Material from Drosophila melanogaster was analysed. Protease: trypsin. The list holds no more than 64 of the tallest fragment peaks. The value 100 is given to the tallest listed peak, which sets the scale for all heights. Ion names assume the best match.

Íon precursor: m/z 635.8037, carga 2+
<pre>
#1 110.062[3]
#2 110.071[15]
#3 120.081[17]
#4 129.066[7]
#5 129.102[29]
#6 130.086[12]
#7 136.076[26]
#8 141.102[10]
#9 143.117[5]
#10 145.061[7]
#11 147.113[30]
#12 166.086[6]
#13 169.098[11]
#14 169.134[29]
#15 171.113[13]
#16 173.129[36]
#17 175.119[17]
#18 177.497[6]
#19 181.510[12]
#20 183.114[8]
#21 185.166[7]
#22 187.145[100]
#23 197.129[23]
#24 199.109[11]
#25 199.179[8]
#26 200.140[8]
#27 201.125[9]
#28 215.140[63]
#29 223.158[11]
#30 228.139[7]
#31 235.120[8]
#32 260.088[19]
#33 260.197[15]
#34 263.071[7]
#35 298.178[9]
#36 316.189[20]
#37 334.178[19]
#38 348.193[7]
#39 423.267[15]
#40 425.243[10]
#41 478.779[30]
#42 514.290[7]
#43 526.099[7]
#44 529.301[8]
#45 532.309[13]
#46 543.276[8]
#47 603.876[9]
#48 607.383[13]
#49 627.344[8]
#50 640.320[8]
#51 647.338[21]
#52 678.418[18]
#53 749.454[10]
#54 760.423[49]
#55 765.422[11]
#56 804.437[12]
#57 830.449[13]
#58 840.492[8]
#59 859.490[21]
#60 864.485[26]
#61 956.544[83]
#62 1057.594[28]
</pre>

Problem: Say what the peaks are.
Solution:
* 147.113 = y1
* 129.102 = y1-H2O
* 864.485 = y8
* 136.076 = imm Y
* 260.088 = b3
* 678.418 = y6
* 260.197 = y2
* 607.383 = y5
* 130.086 = y1-NH3
* 749.454 = y7
* 145.061 = b2

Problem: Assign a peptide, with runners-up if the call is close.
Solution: SGDM[Oxidation]DAAALYLK
Estimated probability: 99%
Runners-up: n/a

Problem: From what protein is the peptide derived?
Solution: Nuclear pore complex protein Nup93-1 (Nup93-1, Q9XZ06), residues 322 to 333 (other genes whose proteins hold it: 1).